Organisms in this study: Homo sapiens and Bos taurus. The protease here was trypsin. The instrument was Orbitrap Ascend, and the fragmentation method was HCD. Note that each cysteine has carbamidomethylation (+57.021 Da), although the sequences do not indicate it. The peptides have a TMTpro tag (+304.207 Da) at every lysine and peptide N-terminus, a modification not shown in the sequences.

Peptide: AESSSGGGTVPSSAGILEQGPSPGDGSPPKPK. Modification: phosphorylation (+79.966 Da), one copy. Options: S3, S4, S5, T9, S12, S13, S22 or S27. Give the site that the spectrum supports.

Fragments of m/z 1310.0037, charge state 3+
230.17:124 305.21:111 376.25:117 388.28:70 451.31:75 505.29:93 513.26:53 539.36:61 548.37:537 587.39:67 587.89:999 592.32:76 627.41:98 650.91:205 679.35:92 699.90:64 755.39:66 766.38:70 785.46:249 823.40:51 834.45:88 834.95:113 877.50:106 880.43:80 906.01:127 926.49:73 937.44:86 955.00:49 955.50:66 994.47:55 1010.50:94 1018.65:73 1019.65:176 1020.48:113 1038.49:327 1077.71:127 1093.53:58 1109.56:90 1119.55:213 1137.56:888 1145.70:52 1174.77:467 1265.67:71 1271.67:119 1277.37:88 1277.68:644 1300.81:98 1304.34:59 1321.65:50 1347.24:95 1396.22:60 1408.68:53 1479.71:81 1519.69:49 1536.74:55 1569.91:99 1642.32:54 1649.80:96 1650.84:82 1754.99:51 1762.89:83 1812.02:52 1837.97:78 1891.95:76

Site = S27; peptide = AESSSGGGTVPSSAGILEQGPSPGDGS(+79.97)PPKPK. Localization to S27 is in line with y(7) 2+ at 699.90 and y(10) 2+ at 834.45; localization to S22 is not. Take y(10) 2+ at 834.45, b(16) at 1649.80 and b(17) at 1762.89: this evidence fits S27 and not S13. The evidence from y(10) 2+ at 834.45, b(16) at 1649.80 and b(17) at 1762.89 fits S27 and not S12.

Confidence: very strong, 99%
Matched peaks: 451.31 (y(1)), 548.37 (y(2)), 1077.71 (y(4)), 539.36 (y(4) 2+), 1174.77 (y(5)), 587.89 (y(5) 2+), 699.90 (y(7) 2+), 834.45 (y(10) 2+), 926.49 (y(12) 2+), 955.00 (y(13) 2+), 1396.22 (y(22) 2+), 376.25 (b(1)), 505.29 (b(2)), 592.32 (b(3)), 679.35 (b(4)), 766.38 (b(5)), 823.40 (b(6)), 880.43 (b(7)), 937.44 (b(8)), 1038.49 (b(9)), 1137.56 (b(10)), 1321.65 (b(12)), 1408.68 (b(13)), 1479.71 (b(14)), 1536.74 (b(15)), 1649.80 (b(16)), 1762.89 (b(17)), 1891.95 (b(18)), 1300.81 (y(7)-H3PO4), 650.91 (y(7)-H3PO4 2+), 1569.91 (y(10)-H3PO4), 1650.84 (y(10)-NH3), 785.46 (y(10)-H3PO4 2+), 877.50 (y(12)-H3PO4 2+), 906.01 (y(13)-H3PO4 2+), 1010.50 (y(14)-NH3 2+), 1347.24 (y(22)-H3PO4 2+), 1020.48 (b(9)-H2O), 1119.55 (b(10)-H2O), 1109.56 (a(10)), 1304.34 (parent-NH3 3+), 513.26 (int(PSSAGI)), 627.41 (int(PPK)), 305.21 (intact tag), 834.95 (y(10) 2+ iso1), 955.50 (y(13) 2+ iso1)